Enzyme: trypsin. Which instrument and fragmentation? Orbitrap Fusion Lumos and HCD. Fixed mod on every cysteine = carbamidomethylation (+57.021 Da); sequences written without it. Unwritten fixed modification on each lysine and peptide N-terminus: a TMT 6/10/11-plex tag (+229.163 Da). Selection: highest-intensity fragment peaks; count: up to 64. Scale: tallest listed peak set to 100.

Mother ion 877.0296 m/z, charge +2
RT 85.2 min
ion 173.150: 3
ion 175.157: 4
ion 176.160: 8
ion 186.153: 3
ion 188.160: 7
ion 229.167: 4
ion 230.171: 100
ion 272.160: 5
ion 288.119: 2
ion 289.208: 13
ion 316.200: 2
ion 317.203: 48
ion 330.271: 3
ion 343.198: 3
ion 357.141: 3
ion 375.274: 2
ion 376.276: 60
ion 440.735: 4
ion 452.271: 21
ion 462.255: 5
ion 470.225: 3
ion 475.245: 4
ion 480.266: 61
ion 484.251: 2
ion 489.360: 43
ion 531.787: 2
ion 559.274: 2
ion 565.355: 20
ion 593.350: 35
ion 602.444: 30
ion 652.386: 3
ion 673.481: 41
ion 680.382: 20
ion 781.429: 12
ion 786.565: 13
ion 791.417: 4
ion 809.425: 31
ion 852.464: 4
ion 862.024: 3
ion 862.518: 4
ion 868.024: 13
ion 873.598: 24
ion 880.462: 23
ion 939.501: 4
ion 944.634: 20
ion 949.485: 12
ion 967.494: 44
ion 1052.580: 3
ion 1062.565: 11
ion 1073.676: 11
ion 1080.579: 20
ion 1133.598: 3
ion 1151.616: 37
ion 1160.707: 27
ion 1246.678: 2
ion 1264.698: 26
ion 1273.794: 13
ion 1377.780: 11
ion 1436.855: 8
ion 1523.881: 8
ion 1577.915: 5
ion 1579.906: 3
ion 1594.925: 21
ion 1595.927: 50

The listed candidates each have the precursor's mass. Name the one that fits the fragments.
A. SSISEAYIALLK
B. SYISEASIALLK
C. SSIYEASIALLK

B, that is, SYISEASIALLK. Totals of matched b and y ions: 12 for A, 22 for B and 18 for C.

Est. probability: 99%
Peak assignments:
230.171  cleaved tag
480.266  b2
376.276  y1
317.203  b1
967.494  b7
489.360  y2
673.481  y4
1151.616  b9
593.350  b3
809.425  b5
602.444  y3
1160.707  y9
1264.698  b10
873.598  y6
880.462  b6
452.271  a2
1080.579  b8
565.355  a3
944.634  y7
680.382  b4
786.565  y5
289.208  a1
868.024  precursor-H2O^2+
1273.794  y10
949.485  b7-H2O
781.429  a5
1073.676  y8
1062.565  b8-H2O
1377.780  b11
1436.855  y11
462.255  b2-H2O
272.160  internal ASI
939.501  a7
791.417  b5-H2O
852.464  a6
1052.580  a8
652.386  a4
1133.598  b9-H2O
343.198  internal ASIA
1246.678  b10-H2O
288.119  internal SEA